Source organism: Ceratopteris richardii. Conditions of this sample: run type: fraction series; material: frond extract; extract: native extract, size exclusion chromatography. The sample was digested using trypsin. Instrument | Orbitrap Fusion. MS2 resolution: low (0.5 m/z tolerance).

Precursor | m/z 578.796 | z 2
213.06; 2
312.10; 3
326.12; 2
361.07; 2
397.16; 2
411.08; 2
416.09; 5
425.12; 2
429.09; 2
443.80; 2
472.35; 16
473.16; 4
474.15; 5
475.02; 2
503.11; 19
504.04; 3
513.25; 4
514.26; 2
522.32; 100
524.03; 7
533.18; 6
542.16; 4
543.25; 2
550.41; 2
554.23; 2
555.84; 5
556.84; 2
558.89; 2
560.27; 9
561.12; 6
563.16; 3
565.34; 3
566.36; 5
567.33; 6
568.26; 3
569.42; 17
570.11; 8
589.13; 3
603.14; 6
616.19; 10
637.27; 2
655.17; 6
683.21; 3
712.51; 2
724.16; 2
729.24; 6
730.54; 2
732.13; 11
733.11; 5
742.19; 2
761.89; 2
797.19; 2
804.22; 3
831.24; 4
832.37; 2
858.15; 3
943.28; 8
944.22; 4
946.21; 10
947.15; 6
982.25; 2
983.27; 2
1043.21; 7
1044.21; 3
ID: IPDVEEIADR
Match confidence: secure, 99%
Formula: C49H81N13O19 | Theoretical neutral mass: 1155.5772 Da | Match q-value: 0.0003 | Order not fixed by the main ion series: A8-D9
Fragment assignments:
213.06; 2 [?]
312.10; 3 [?]
326.12; 2 [b3]
361.07; 2 [y3]
397.16; 2 [?]
411.08; 2 [?]
416.09; 5 [?]
425.12; 2 [b4]
429.09; 2 [?]
443.80; 2 [?]
472.35; 16 [?]
473.16; 4 [?]
474.15; 5 [y4]
475.02; 2 [?]
503.11; 19 [?]
504.04; 3 [?]
513.25; 4 [?]
514.26; 2 [?]
522.32; 100 [y9^2]
524.03; 7 [?]
533.18; 6 [?]
542.16; 4 [?]
543.25; 2 [?]
550.41; 2 [?]
554.23; 2 [b5]
555.84; 5 [?]
556.84; 2 [?]
558.89; 2 [?]
560.27; 9 [?]
561.12; 6 [?]
563.16; 3 [?]
565.34; 3 [?]
566.36; 5 [?]
567.33; 6 [?]
568.26; 3 [?]
569.42; 17 [precursor-H2O^2]
570.11; 8 [?]
589.13; 3 [?]
603.14; 6 [y5]
616.19; 10 [?]
637.27; 2 [?]
655.17; 6 [?]
683.21; 3 [b6]
712.51; 2 [?]
724.16; 2 [?]
729.24; 6 [?]
730.54; 2 [?]
732.13; 11 [y6]
733.11; 5 [y6 iso1]
742.19; 2 [?]
761.89; 2 [?]
797.19; 2 [?]
804.22; 3 [?]
831.24; 4 [y7]
832.37; 2 [y7 iso1]
858.15; 3 [?]
943.28; 8 [?]
944.22; 4 [?]
946.21; 10 [y8]
947.15; 6 [y8 iso1]
982.25; 2 [b9]
983.27; 2 [?]
1043.21; 7 [y9]
1044.21; 3 [y9 iso1]